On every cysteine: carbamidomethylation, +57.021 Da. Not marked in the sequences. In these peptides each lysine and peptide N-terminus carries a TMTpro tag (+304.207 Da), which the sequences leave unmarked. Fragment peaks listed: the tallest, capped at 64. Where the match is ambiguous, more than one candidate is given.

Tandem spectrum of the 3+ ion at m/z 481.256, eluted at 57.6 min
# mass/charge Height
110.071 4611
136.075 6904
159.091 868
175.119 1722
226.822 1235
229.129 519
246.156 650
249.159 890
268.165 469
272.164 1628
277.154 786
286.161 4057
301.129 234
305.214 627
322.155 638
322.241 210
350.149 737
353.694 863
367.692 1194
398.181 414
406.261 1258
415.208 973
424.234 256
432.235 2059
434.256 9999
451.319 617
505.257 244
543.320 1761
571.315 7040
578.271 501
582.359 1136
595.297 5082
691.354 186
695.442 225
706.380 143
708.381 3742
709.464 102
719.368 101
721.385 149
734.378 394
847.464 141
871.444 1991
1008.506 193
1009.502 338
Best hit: EHYLYWAR (0.99)
Elemental formula: C63[13C]7H97N15[15N]2O16
Calculated monoisotopic mass: 1440.7475 Da
Bonds covered: 7 of 7
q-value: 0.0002
Measured neutral mass: 1440.746 Da
Residues whose order the peaks leave open: none
Identified fragments: 110.071 -> imm H | 136.075 -> imm Y | 159.091 -> imm W | 175.119 -> y1 | 229.129 -> y2-NH3 | 246.156 -> y2 | 277.154 -> b2-H2O 2+ | 286.161 -> b2 2+ | 301.129 -> HY internal | 305.214 -> whole tag | 322.155 -> YW-CO internal | 350.149 -> YW internal | 367.692 -> b3 2+ | 406.261 -> a1 | 415.208 -> y3-NH3 | 424.234 -> b4 2+ | 432.235 -> y3 | 434.256 -> b1 | 543.320 -> a2 | 571.315 -> b2 | 578.271 -> y4-NH3 | 595.297 -> y4 | 691.354 -> y5-NH3 | 706.380 -> a3 | 708.381 -> y5 | 734.378 -> b3 | 847.464 -> b4 | 871.444 -> y6 | 1008.506 -> y7

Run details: The peptides result from digestion with trypsin. Spectra from Orbitrap Fusion Lumos.